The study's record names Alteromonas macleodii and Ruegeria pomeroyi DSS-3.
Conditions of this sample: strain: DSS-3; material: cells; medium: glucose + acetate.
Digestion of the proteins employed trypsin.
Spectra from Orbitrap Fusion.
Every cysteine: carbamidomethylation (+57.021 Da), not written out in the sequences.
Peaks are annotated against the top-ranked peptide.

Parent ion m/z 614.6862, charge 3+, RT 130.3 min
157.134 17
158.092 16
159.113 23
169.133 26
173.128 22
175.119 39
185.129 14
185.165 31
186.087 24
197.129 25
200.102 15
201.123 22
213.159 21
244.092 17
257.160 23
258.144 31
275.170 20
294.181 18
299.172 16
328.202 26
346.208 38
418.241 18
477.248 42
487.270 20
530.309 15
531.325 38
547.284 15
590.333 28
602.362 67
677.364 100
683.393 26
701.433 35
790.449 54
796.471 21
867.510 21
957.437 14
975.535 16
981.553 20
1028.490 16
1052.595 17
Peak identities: 275.170: y2 | 346.208: y3 | 477.248: y4 | 590.333: y5 | 677.364: y6 | 790.449: y7 | 975.535: y9 | 487.270: b4 | 683.393: b6 | 796.471: b7 | 867.510: b8 | 981.553: b9 | 1052.595: b10 | 257.160: y2-18 | 258.144: y2-17 | 157.134: int(LA-28) | 158.092: int(AN-28) | 169.133: int(PV-28) | 173.128: int(LS-28) | 185.129: int(LA) | 185.165: int(VL-28) | 186.087: int(AN) | 197.129: int(PV) | 200.102: int(AQ) | 201.123: int(LS) | 213.159: int(VL) | 299.172: int(LAN)
Interpretation: MKLNPVLANALSLMAQK (high)
Mods: none
Elemental formula: C81H144N22O22S2
Calculated monoisotopic mass: 1841.0267 Da
Precursor error: +5.5 ppm
Bonds covered: 11 of 16
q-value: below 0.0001
Residues whose order the peaks leave open: M1-N4, P5-V6, Q16-K17